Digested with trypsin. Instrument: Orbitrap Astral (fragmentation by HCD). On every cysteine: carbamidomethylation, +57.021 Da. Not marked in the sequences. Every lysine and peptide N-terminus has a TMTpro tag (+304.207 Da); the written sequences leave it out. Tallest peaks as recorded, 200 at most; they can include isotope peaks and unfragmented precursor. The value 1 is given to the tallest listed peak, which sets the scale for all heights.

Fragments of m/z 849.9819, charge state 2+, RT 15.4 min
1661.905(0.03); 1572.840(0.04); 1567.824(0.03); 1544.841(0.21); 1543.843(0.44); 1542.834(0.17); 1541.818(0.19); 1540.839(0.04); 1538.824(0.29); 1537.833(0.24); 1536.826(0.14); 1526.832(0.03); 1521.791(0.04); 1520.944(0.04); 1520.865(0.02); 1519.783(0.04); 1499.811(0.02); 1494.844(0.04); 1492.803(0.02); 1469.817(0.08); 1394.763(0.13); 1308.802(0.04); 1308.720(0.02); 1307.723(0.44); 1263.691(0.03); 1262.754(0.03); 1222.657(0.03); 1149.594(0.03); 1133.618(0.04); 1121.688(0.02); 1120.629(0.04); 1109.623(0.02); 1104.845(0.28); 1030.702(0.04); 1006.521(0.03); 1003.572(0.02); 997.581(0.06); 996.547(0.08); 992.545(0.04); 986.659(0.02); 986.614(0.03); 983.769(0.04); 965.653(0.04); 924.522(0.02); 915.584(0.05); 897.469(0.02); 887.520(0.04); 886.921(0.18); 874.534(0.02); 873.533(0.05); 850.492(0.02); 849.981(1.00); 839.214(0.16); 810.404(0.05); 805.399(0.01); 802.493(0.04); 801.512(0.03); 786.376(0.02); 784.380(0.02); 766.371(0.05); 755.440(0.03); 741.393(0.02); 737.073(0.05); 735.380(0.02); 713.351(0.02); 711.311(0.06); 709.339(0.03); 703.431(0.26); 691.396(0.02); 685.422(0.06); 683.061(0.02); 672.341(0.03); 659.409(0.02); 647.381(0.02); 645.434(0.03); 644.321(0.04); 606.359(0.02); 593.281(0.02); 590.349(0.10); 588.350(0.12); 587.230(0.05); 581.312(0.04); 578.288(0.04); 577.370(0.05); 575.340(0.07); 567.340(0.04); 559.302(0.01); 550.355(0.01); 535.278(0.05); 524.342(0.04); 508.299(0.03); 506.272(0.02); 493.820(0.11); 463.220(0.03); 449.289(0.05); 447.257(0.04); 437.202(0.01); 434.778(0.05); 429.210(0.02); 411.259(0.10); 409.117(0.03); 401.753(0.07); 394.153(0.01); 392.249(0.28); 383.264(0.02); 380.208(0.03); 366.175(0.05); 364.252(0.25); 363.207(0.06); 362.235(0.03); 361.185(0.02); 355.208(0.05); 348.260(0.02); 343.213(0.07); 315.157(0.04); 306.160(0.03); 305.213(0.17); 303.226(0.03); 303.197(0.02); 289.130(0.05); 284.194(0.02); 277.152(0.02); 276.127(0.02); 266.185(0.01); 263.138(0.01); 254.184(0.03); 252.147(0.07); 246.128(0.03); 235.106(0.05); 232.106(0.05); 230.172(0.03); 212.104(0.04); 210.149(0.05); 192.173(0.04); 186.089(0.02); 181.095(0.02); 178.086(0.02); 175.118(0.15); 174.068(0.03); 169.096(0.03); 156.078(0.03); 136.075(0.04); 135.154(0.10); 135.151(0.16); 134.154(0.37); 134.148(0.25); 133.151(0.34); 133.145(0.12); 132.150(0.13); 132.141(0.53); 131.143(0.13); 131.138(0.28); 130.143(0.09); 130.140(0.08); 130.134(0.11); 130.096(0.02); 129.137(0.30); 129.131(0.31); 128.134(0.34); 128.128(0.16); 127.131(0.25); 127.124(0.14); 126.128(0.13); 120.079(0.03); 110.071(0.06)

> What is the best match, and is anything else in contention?
1. SPTLVIAYLMMR (0.99)

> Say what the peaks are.
tag reporter 126.128
tag reporter 127.124
tag reporter 127.131
tag reporter 128.128
tag reporter 128.134
tag reporter 129.131
tag reporter 129.137
tag reporter 130.134
tag reporter 130.140
tag reporter 130.143
tag reporter 131.138
tag reporter 131.143
tag reporter 132.141
tag reporter 132.150
tag reporter 133.145
tag reporter 133.151
tag reporter 134.148
tag reporter 134.154
tag reporter 135.151
tag reporter 135.154
imm(Y) 136.075
y1 175.118
y2-NH3 289.130
whole tag 305.213
y2 306.160
a1 364.252
b1 392.249
internal PTLV 411.259
y3 437.202
internal VIAY 447.257
internal PTLVI 524.342
b3 590.349
b4-H2O 685.422
b4 703.431
y5 713.351
y6 784.380
b5 802.493
parent(2+) 849.981
y7 897.469
b6 915.584
b7 986.614
y8 996.547
y9 1109.623
b9 1262.754
y11 1307.723
y11 M+1 1308.720

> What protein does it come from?
Dual specificity protein phosphatase 3 (DUSP3, P51452), residues 131 to 142.